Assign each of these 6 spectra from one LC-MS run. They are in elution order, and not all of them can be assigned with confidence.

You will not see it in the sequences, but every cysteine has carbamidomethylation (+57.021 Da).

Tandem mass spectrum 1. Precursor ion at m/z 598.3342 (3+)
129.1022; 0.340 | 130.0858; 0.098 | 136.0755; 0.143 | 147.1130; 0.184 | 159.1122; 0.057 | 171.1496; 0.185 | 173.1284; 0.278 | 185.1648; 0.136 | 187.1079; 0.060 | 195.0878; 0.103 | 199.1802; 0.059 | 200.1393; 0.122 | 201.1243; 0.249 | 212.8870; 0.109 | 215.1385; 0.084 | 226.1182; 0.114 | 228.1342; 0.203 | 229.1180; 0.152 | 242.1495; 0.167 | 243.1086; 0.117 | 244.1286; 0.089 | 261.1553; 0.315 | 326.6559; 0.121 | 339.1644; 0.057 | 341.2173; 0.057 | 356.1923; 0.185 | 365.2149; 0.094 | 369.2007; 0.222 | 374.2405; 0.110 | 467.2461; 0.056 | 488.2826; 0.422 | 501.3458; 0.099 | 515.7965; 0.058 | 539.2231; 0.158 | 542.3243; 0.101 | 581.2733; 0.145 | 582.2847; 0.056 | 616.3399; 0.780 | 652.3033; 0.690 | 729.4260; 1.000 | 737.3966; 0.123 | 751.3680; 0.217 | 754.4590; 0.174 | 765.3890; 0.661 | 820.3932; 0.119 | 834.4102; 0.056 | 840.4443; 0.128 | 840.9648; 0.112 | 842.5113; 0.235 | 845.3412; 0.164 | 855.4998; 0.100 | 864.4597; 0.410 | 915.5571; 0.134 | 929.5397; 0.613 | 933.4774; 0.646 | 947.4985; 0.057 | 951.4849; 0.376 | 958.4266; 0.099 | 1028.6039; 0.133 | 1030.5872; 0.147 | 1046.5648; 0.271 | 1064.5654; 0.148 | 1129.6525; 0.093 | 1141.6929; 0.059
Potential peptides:
  IN[+0.9840]NTHALVSLLQNLNK	low
  INN[+0.9840]THALVSLLQNLNK	very low
Same sequence; the site is what is uncertain.
Peak labels (top candidate): 147.1130 y1 | 261.1553 y2 | 374.2405 y3 | 488.2826 y4 | 616.3399 y5 | 729.4260 y6 | 365.2149 y6(2+) | 842.5113 y7 | 929.5397 y8 | 1028.6039 y9 | 1141.6929 y10 | 840.4443 y15(2+) | 229.1180 b2 | 581.2733 b5 | 652.3033 b6 | 326.6559 b6(2+) | 765.3890 b7 | 864.4597 b8 | 951.4849 b9 | 1064.5654 b10 | 129.1022 y1-18 | 130.0858 y1-17 | 244.1286 y2-17 | 933.4774 b9-18 | 467.2461 b9-18(2+) | 1046.5648 b10-18 | 201.1243 a2 | 737.3966 a7 | 159.1122 int VS-28 | 187.1079 int VS | 200.1393 int NL-28 | 228.1342 int NL | 242.1495 int LQ | 243.1086 int QN | 356.1923 int LQN

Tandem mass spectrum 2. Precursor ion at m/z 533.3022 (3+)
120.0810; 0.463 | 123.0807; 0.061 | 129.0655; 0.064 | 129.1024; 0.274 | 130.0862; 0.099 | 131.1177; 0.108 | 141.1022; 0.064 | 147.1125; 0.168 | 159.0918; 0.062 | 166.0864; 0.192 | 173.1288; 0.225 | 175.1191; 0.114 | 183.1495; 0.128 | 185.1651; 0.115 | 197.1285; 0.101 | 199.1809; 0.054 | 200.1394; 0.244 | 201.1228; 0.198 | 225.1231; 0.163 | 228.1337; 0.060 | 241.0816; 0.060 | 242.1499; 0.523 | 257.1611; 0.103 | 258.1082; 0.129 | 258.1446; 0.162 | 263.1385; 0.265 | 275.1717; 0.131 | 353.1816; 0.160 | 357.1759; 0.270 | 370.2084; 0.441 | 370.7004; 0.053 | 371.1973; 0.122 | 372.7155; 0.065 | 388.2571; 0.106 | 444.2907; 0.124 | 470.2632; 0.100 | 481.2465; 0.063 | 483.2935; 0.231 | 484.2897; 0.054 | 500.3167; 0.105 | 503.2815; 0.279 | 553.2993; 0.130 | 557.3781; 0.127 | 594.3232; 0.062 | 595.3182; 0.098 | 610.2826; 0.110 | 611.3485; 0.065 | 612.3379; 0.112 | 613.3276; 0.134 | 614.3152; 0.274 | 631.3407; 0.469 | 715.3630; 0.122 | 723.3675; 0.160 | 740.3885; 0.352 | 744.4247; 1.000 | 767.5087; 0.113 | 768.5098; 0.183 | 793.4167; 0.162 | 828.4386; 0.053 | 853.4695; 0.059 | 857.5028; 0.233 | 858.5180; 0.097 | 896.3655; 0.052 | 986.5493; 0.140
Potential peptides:
  IQQLQEILQDLQK picked at isotope +1	fairly high
Peak labels: 147.1125 y1 | 275.1717 y2 | 388.2571 y3 | 503.2815 y4 | 631.3407 y5 | 744.4247 y6 | 372.7155 y6(2+) | 857.5028 y7 | 986.5493 y8 | 242.1499 b2 | 370.2084 b3 | 483.2935 b4 | 611.3485 b5 | 740.3885 b6 | 853.4695 b7 | 129.1024 y1-18 | 130.0862 y1-17 | 257.1611 y2-18 | 258.1446 y2-17 | 613.3276 y5-18 | 614.3152 y5-17 | 225.1231 b2-17 | 353.1816 b3-17 | 594.3232 b5-17 | 723.3675 b6-17 | 258.1082 int QE | 357.1759 int LQD | 470.2632 int ILQD

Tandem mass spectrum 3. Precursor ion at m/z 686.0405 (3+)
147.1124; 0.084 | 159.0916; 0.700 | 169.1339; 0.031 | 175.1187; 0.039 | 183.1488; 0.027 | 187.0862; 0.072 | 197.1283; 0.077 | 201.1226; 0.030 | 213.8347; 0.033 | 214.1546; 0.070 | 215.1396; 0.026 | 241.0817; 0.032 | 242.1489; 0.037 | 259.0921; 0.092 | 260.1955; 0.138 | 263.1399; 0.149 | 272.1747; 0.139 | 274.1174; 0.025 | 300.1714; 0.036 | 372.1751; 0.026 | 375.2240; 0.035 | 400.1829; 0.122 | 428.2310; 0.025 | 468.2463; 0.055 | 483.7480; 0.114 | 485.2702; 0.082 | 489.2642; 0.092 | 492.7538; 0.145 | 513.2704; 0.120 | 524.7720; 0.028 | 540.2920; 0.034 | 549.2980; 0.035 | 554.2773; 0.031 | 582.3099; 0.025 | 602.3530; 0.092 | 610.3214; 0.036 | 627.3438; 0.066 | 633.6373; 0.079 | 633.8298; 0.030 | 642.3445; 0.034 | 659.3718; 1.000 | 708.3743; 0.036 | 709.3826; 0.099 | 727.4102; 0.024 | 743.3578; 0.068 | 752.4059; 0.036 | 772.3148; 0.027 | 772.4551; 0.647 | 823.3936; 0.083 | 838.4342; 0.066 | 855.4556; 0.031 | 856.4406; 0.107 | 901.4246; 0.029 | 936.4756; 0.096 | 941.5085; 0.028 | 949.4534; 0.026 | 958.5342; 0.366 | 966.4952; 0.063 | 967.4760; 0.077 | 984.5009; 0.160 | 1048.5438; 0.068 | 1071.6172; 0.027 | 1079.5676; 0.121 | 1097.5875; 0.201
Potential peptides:
  QIKQEVEELWIGLNDLK picked at isotope +1	fairly high
Peak labels: 147.1124 y1 | 260.1955 y2 | 375.2240 y3 | 489.2642 y4 | 602.3530 y5 | 659.3718 y6 | 772.4551 y7 | 958.5342 y8 | 1071.6172 y9 | 242.1489 b2 | 627.3438 b5 | 855.4556 b7 | 428.2310 b7(2+) | 984.5009 b8 | 492.7538 b8(2+) | 1097.5875 b9 | 549.2980 b9(2+) | 941.5085 y8-17 | 610.3214 b5-17 | 709.3826 b6-17 | 838.4342 b7-17 | 966.4952 b8-18 | 967.4760 b8-17 | 483.7480 b8-18(2+) | 1079.5676 b9-18 | 540.2920 b9-18(2+) | 633.8298 b10-17(2+) | 214.1546 a2 | 241.0817 int EE-18 | 259.0921 int EE | 272.1747 int LW-28 | 300.1714 int LW | 372.1751 int EEL | 400.1829 int GLND | 485.2702 int KQEV | 159.0916 imm. W

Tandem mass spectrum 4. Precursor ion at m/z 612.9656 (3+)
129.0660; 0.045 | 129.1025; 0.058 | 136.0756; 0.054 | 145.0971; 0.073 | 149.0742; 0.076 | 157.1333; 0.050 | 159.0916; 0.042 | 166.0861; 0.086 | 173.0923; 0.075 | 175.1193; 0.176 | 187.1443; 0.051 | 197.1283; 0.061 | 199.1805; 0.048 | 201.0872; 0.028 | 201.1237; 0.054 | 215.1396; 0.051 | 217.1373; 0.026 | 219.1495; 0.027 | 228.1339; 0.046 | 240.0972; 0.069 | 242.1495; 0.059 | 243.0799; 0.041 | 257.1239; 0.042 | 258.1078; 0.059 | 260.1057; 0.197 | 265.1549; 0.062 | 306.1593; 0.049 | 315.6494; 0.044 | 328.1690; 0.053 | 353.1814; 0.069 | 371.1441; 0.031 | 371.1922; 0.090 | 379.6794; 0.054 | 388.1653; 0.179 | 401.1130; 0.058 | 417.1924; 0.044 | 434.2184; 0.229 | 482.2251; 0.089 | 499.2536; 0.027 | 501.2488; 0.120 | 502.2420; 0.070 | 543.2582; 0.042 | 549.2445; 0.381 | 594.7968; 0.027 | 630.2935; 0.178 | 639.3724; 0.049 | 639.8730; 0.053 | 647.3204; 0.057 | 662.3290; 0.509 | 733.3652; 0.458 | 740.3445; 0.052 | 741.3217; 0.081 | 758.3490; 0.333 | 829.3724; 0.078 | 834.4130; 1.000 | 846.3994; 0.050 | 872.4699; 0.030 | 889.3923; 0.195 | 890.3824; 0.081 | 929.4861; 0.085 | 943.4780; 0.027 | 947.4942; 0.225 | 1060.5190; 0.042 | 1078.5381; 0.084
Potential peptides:
  MQQLEQMLTALDQMR picked at isotope +1	fairly high
Peak labels: 175.1193 y1 | 306.1593 y2 | 434.2184 y3 | 549.2445 y4 | 662.3290 y5 | 733.3652 y6 | 834.4130 y7 | 947.4942 y8 | 1078.5381 y9 | 260.1057 b2 | 388.1653 b3 | 501.2488 b4 | 630.2935 b5 | 758.3490 b6 | 889.3923 b7 | 417.1924 y3-17 | 929.4861 y8-18 | 1060.5190 y9-18 | 594.7968 y10-18(2+) | 243.0799 b2-17 | 740.3445 b6-18 | 741.3217 b6-17 | 145.0971 int TA-28 | 173.0923 int TA | 187.1443 int LT-28 | 197.1283 int LT-18 | 215.1396 int LT | 240.0972 int EQ-18 | 242.1495 int QL | 257.1239 int QQ | 258.1078 int EQ | 353.1814 int QLE-18 | 371.1922 int QLE | 499.2536 int QQLE

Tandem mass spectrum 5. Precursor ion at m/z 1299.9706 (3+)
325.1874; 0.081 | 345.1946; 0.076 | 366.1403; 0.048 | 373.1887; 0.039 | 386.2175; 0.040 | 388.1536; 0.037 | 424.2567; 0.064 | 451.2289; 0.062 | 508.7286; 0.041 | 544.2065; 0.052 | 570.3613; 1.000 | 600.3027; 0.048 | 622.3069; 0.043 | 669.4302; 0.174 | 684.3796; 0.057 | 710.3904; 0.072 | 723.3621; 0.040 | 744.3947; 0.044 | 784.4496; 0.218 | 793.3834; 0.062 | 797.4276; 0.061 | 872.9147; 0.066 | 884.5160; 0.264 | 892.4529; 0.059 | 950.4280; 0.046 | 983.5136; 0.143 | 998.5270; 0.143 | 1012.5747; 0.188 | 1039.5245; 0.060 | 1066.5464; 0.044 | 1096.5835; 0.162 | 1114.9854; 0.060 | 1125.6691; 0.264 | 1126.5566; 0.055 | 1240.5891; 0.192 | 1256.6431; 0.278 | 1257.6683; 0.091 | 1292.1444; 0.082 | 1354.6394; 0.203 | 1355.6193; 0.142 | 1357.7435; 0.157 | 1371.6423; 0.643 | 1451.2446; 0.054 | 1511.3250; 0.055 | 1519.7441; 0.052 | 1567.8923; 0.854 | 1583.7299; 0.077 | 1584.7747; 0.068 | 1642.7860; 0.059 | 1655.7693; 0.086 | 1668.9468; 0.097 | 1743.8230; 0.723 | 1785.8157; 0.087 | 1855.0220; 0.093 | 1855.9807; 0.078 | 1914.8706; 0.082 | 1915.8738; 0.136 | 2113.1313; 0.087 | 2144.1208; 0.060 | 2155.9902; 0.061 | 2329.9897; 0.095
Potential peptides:
  QTRPVQSWLCDPDAMEQGETPLTMLQSQVPNIVK picked at isotope +1	fairly high
Peak labels: 570.3613 y5 | 669.4302 y6 | 884.5160 y8 | 1012.5747 y9 | 1125.6691 y10 | 1357.7435 y12 | 1567.8923 y14 | 784.4496 y14(2+) | 1668.9468 y15 | 1855.0220 y17 | 386.2175 b3 | 710.3904 b6 | 797.4276 b7 | 983.5136 b8 | 1096.5835 b9 | 1256.6431 b10 | 1371.6423 b11 | 1583.7299 b13 | 1785.8157 b15 | 1914.8706 b16 | 1114.9854 b19(2+) | 2329.9897 b20 | 1354.6394 b11-17 | 1655.7693 b29-17(2+) | 325.1874 int PVQ | 373.1887 int MLQ | 424.2567 int VPNI | 544.2065 int PDAME | 684.3796 int PLTMLQ | 1915.8738 b16 isotope

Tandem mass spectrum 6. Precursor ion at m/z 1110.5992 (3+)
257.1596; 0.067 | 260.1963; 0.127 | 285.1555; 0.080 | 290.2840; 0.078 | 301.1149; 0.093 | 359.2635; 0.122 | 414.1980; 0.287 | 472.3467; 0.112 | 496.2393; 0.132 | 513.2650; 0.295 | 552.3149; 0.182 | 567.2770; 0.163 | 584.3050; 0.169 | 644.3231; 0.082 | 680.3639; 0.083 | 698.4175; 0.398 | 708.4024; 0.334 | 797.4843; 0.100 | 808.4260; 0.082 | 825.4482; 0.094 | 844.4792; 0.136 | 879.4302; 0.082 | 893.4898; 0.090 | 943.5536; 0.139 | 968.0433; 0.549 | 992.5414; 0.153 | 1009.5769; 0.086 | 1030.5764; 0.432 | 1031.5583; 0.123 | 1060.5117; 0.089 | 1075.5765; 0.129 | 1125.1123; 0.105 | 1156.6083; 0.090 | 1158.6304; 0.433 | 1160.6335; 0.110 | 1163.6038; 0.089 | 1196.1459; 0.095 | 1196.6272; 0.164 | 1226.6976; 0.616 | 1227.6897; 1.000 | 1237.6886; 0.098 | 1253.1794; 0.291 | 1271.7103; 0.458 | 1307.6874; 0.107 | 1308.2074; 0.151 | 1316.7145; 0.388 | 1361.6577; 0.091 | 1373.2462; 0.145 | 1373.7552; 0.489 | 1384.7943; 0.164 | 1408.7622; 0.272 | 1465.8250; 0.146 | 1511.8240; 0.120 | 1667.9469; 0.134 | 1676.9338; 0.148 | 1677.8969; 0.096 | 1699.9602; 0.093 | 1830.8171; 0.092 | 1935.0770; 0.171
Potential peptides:
  VADNLAIQLAAVTEDKYEILQSVDDAAIVIK picked at isotope +1	fairly high
Peak labels: 260.1963 y2 | 359.2635 y3 | 472.3467 y4 | 844.4792 y8 | 943.5536 y9 | 1030.5764 y10 | 1158.6304 y11 | 1271.7103 y12 | 1384.7943 y13 | 1676.9338 y15 | 1075.5765 y19(2+) | 1125.1123 y20(2+) | 1160.6335 y21(2+) | 1196.1459 y22(2+) | 1316.7145 y24(2+) | 1373.2462 y25(2+) | 1408.7622 y26(2+) | 513.2650 b5 | 584.3050 b6 | 825.4482 b8 | 1009.5769 b10 | 1307.6874 y24-18(2+) | 1308.2074 y24-17(2+) | 496.2393 b5-17 | 567.2770 b6-17 | 680.3639 b7-17 | 808.4260 b8-17 | 992.5414 b10-17 | 301.1149 int ADN | 414.1980 int ADNL | 1373.7552 y25(2+) isotope

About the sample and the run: This sample is of Homo sapiens origin. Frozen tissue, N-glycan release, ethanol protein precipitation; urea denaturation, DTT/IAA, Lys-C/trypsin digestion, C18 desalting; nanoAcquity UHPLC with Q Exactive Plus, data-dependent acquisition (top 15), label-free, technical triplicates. Protease: trypsin. Frag. method: HCD.